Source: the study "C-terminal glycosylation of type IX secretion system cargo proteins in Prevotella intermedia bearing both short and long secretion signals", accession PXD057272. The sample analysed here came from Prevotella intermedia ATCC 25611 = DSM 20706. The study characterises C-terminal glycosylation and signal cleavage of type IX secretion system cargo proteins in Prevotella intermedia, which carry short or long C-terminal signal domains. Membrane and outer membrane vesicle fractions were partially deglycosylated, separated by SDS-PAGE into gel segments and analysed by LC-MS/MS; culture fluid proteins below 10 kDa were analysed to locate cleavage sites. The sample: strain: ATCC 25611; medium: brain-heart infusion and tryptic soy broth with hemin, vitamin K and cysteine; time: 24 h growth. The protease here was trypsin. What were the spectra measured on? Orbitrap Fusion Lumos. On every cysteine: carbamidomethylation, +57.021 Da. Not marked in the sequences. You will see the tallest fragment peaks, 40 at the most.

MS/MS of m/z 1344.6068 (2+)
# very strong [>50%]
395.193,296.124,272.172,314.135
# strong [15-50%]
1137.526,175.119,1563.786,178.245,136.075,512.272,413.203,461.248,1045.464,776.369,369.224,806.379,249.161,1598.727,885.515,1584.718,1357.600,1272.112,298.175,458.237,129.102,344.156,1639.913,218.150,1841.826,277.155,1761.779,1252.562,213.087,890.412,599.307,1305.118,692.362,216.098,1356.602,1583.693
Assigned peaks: {"y1 +R": 175.119, "y4 +ATN": 461.248, "y6 +WE": 776.369, "y9 +FVN[Deamidated]": 1137.526, "y10 +D": 1252.562, "y14": 1598.727, "y15 +Y": 1761.779, "y19^2": 1045.464, "b2 +DP": 213.087, "b3 +T": 314.135, "b4 +V": 413.203, "b5 +V": 512.272, "b6 +S": 599.307, "b3-H2O": 296.124, "b4-H2O": 395.193, "internal TN": 216.098, "internal PTV": 298.175, "imm(Y)": 136.075}
Candidate sequences: {"DPTVVSPGSSYSSATDFVN[Deamidated]WEATNR": 0.30}
Measured neutral mass: 2687.199 Da